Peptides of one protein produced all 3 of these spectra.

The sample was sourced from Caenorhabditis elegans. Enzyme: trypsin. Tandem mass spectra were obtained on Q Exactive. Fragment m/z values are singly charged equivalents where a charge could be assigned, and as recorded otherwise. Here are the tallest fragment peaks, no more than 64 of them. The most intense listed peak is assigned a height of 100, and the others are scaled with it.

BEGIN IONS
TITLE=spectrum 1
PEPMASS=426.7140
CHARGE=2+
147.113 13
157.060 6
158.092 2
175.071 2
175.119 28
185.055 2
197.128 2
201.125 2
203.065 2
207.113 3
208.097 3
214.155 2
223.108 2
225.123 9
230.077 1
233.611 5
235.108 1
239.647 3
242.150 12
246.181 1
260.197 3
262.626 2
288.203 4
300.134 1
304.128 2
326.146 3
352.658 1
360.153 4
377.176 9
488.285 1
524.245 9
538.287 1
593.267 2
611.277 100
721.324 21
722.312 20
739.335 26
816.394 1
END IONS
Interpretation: IQSFSDR - firm, 99%
Annotation: 158.092 = y1-NH3, 175.071 = internal SD-CO, 175.119 = y1, 185.055 = internal SD-H2O, 203.065 = internal SD, 207.113 = internal SF-CO, 214.155 = a2, 225.123 = b2-NH3, 235.108 = internal SF, 242.150 = b2, 262.626 = y4(2+), 360.153 = y3-NH3, 377.176 = y3, 524.245 = y4, 593.267 = y5-H2O, 611.277 = y5, 721.324 = y6-H2O, 722.312 = y6-NH3, 739.335 = y6

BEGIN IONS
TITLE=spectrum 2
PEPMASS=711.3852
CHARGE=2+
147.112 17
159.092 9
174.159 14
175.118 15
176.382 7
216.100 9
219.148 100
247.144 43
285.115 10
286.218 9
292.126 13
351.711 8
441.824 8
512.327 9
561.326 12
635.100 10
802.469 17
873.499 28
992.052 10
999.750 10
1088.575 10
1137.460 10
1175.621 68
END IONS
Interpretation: VFSSQAIQTAIEK - firm, 99%
Annotation: 147.112 = y1, 219.148 = a2, 247.144 = b2, 561.326 = y5, 802.469 = y7, 873.499 = y8, 1088.575 = y10, 1175.621 = y11

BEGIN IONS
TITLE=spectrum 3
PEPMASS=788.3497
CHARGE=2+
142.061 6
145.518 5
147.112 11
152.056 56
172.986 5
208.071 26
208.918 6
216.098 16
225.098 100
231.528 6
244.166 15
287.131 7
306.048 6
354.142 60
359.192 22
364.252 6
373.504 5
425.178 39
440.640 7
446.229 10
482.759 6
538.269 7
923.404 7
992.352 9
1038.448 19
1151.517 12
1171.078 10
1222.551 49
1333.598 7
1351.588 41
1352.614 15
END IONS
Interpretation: SHEALDFDSGASPDK - firm, 99%
Annotation: 147.112 = y1, 216.098 = internal SGA, 225.098 = b2, 354.142 = b3, 359.192 = y3, 425.178 = b4, 446.229 = y4, 538.269 = b5, 923.404 = y9, 1038.448 = y10, 1151.517 = y11, 1222.551 = y12, 1333.598 = y13-H2O, 1351.588 = y13

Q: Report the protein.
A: D-lactate dehydrogenase (cytochrome) (CELE_F32D8.12, Q8I4K2).

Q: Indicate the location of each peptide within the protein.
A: VFSSQAIQTAIEK (4-16), SHEALDFDSGASPDK (312-326), IQSFSDR (408-414).

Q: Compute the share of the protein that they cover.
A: Covered residues: 35/474 (7%).